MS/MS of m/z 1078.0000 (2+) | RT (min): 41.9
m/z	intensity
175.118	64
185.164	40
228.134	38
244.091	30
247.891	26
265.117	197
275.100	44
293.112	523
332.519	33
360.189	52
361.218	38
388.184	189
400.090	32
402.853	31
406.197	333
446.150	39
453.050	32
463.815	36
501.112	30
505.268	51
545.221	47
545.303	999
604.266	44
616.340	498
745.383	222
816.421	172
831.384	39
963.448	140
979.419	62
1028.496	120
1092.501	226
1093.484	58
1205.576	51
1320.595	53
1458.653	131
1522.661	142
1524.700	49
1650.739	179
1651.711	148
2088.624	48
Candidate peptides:
- EYIVQDSDIEM[Oxidation]AEAPSSVR: 0.99
Modifications: oxidation on M11
Molecular formula: C90H143N23O36S
Mass error: +3.1 ppm
Explained intensity: 82%
Bonds covered: 14 of 18
Protein: Zinc finger and SCAN domain-containing protein 5A (ZSCAN5A, Q9BUG6)
Position in protein: 137-155
Protein's organism: Homo sapiens
Precursor neutral mass: 2153.985 Da
Residues the ladder does not order: E1-Y2, D6-S7, P15-S16, S17-V18
Annotation:
175.118	64	y(1)
185.164	40	n/a
228.134	38	VQ internal
244.091	30	QD internal
247.891	26	n/a
265.117	197	a(2)
275.100	44	b(2)-H2O
293.112	523	b(2)
332.519	33	n/a
360.189	52	n/a
361.218	38	y(3)
388.184	189	b(3)-H2O
400.090	32	n/a
402.853	31	n/a
406.197	333	b(3)
446.150	39	QDSD internal
453.050	32	n/a
463.815	36	n/a
501.112	30	n/a
505.268	51	b(4)
545.221	47	n/a
545.303	999	y(5)
604.266	44	n/a
616.340	498	y(6)
745.383	222	y(7)
816.421	172	y(8)
831.384	39	n/a
963.448	140	y(9)
979.419	62	n/a
1028.496	120	y(10)-CH4SO
1092.501	226	y(10)
1093.484	58	n/a
1205.576	51	y(11)
1320.595	53	y(12)
1458.653	131	n/a
1522.661	142	y(14)
1524.700	49	n/a
1650.739	179	y(15)
1651.711	148	n/a
2088.624	48	n/a

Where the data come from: The sample analysed here came from Homo sapiens. Protease: trypsin. For these spectra the fragmentation method was HCD.